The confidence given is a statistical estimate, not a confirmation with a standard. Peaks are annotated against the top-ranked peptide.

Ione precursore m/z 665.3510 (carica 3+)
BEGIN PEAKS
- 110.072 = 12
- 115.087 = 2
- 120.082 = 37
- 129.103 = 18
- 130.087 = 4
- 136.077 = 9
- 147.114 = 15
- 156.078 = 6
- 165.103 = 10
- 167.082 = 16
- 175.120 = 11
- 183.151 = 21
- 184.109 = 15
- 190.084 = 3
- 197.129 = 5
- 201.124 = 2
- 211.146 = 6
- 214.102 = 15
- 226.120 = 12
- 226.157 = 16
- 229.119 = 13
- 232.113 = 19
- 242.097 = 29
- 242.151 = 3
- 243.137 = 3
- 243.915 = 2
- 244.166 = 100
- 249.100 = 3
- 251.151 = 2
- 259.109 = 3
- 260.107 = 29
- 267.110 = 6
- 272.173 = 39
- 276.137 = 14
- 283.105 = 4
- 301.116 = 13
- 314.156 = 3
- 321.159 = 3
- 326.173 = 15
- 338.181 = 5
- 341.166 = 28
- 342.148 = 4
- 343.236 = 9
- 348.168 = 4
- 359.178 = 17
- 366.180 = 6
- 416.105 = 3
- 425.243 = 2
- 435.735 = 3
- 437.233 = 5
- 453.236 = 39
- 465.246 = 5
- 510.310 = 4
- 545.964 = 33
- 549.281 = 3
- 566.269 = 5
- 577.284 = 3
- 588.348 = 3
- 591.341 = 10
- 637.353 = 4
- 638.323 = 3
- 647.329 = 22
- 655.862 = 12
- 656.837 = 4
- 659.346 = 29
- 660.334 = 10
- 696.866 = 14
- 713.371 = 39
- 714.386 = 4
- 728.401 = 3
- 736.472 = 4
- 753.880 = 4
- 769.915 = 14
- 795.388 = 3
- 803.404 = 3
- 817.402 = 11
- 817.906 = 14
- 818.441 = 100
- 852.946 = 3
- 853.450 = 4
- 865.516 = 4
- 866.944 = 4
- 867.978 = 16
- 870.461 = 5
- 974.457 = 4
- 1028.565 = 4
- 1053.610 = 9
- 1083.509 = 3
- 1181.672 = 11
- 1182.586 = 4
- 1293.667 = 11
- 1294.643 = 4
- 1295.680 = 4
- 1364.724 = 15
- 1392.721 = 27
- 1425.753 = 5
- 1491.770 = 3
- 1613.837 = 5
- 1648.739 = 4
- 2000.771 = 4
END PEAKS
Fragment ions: 129.10 -> y(1)-H2O | 130.09 -> y(1)-NH3 | 147.11 -> y(1) | 183.15 -> int. PL-CO | 197.13 -> int. VP | 201.12 -> int. LD-CO | 211.15 -> int. PL | 226.16 -> y(2)-H2O | 229.12 -> int. LD | 232.11 -> a(2) | 242.10 -> b(2)-H2O | 242.15 -> int. LQ | 244.17 -> y(2) | 260.11 -> b(2) | 326.17 -> int. PLD | 341.17 -> b(3)-H2O | 342.15 -> b(3)-NH3 | 343.24 -> y(3) | 359.18 -> b(3) | 425.24 -> int. VPLD | 545.96 -> y(15)+++ | 591.34 -> y(11)++ | 655.86 -> y(12)++ | 659.35 -> prec-H2O+++ | 713.37 -> y(13)++ | 753.88 -> b(14)-NH3++ | 769.92 -> y(14)++ | 817.40 -> b(15)-H2O++ | 817.91 -> b(15)-NH3++ | 818.44 -> y(15)++ | 866.94 -> b(16)-H2O++ | 867.98 -> y(16)++ | 1053.61 -> y(9) | 1181.67 -> y(11) | 1425.75 -> y(13)
Call: QMVPLDEGASERPLQVPK
Chance of being right: 99%
Modifications: none
Share of listed intensity explained: 56%
Bonds covered: 10 of 17
Source protein: Inositol polyphosphate 5-phosphatase OCRL (OCRL, Q01968)
Species: Homo sapiens
Precursor neutral mass: 1993.031 Da
Residues whose order the peaks leave open: Q1-M2, G8-A9, S10-Q15

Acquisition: Sample species: Homo sapiens. Which fragmentation method? HCD.